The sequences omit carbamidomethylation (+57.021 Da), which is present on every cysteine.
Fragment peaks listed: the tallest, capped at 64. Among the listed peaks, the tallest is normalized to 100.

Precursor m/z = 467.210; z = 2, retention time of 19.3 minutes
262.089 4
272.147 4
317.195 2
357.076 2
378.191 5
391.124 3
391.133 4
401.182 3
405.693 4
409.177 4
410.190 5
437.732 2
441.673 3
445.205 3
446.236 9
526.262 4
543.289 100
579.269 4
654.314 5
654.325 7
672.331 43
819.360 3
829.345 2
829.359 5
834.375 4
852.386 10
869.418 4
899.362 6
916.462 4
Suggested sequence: NM[Oxidation]EPEAAR (99%)
Modified residues: oxidation on M2 | Elemental formula: C36H60N12O15S | Explained intensity: 74% | Bond coverage: 5 of 7 | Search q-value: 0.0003 | Stretches of unproven order: A6-R8
Fragment ions: y3 (317.195); y4 (446.236); y5 (543.289); y5^2+ (272.147); y6 (672.331); y7 (819.360); y7^2+ (410.190); b2 (262.089); b3 (391.124); y5-NH3 (526.262); y6-H2O (654.325); y7-CH4SO^2+ (378.191); y7-H2O^2+ (401.182)

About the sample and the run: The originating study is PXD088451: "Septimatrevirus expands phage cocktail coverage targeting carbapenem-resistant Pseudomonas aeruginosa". Digestion: trypsin. Instrument | timsTOF HT.